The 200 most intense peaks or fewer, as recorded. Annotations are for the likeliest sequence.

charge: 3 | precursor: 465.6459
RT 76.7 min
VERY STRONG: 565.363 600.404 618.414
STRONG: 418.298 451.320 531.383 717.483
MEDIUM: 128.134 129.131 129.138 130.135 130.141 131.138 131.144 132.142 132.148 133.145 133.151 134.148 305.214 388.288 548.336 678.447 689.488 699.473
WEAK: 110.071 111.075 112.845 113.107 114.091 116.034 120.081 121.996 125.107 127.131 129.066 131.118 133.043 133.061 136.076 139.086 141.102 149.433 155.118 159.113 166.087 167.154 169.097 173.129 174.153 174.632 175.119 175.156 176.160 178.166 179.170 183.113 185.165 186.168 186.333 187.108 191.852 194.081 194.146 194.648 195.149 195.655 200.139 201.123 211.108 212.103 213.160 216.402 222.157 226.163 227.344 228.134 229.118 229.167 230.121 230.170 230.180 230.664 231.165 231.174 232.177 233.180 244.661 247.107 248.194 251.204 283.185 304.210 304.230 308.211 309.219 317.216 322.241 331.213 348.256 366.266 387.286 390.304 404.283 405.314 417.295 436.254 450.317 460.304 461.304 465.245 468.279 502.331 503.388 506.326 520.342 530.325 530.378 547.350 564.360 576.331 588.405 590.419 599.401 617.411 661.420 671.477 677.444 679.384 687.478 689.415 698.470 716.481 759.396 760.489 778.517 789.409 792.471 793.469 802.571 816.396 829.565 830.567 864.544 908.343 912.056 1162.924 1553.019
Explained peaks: 451.320 y1+, 226.163 y1++, 565.363 y2+, 283.185 y2++, 678.447 y3+, 864.544 y5+, 418.298 b1+, 531.383 b2+, 618.414 b3+, 717.483 b4+, 830.567 b5+, 547.350 y2-H2O+, 548.336 y2-NH3+, 661.420 y3-NH3+, 331.213 y3-NH3++, 760.489 y4-NH3+, 600.404 b3-H2O+, 699.473 b4-H2O+, 390.304 a1+, 503.388 a2+, 590.419 a3+, 689.488 a4+, 802.571 a5+, 159.113 internal-SV-CO, 169.097 internal-SV-H2O, 173.129 internal-IS-CO, 183.113 internal-IS-H2O, 185.165 internal-VL-CO, 187.108 internal-SV, 200.139 internal-LN-CO, 201.123 internal-IS, 213.160 internal-VL, 228.134 internal-LN, 305.214 whole tag, 127.131 reporter ion, 128.134 reporter ion, 129.131 reporter ion, 129.138 reporter ion, 130.135 reporter ion, 130.141 reporter ion, 131.138 reporter ion, 131.144 reporter ion, 132.142 reporter ion, 132.148 reporter ion, 133.145 reporter ion, 133.151 reporter ion, 134.148 reporter ion, 186.168 internal-VL-CO isotope
Proposed peptide: (tmtpro)-LISVLNK(tmtpro) [99%]
Taxon: Rattus norvegicus
Neutral mass: 1393.916 Da
Order not shown by the fragments: none

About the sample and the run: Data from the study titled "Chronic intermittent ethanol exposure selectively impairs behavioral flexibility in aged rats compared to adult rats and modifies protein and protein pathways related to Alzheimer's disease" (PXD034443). The sample material stems from Rattus norvegicus. The sample: material: hippocampus; time: aged (70 weeks old at start); tmt mix: ethanol gavage and water gavage rats; fraction: 2. The digestion used trypsin. What were the spectra measured on? Q Exactive HF.